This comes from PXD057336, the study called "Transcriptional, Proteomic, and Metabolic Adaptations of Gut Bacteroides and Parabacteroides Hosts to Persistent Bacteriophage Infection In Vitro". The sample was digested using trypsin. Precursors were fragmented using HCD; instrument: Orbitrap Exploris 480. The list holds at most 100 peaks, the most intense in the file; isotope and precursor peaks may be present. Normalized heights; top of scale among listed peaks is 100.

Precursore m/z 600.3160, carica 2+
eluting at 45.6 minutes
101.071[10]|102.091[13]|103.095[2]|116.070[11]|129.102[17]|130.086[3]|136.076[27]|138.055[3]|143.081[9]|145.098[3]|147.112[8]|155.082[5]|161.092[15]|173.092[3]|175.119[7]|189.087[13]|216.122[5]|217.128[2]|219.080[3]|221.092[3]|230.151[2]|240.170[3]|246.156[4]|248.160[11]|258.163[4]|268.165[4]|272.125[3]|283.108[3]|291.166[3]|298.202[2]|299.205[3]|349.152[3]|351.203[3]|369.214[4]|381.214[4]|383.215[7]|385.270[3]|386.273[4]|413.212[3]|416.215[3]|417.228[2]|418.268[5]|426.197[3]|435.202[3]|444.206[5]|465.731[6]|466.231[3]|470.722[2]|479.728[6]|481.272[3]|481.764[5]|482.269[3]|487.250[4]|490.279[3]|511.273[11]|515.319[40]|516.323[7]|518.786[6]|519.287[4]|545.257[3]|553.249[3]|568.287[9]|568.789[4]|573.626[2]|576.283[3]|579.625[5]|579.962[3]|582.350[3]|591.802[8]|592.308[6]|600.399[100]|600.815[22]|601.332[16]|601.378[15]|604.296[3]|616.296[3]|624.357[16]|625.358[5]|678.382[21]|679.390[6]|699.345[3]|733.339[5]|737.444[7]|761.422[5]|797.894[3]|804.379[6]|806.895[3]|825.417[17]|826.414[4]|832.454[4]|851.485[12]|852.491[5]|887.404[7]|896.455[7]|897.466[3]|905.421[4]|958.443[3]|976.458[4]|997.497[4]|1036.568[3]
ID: YGQNLLQHAR
Confidence in the match: secure
Mods: none; Calculated monoisotopic mass: 1198.6207 Da; Error: -2.7 ppm; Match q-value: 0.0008; Observed mass: 1198.617 Da; Termini: one end was not made by the enzyme; Stretches of unproven order: none
Peak labels: 175.119 [y(1)], 246.156 [y(2)], 383.215 [y(3)], 511.273 [y(4)], 624.357 [y(5)], 737.444 [y(6)], 851.485 [y(7)], 490.279 [y(8)++], 1036.568 [y(9)], 518.786 [y(9)++], 221.092 [b(2)], 349.152 [b(3)], 576.283 [b(5)], 481.764 [y(8)-NH3++], 591.802 [prec-NH3++], 413.212 [int GQNL], 101.071 [imm Q], 136.076 [imm Y], 482.269 [y(8)-NH3++ 13C], 519.287 [y(9)++ 13C], 592.308 [prec-NH3++ 13C], 625.358 [y(5) 13C], 852.491 [y(7) 13C]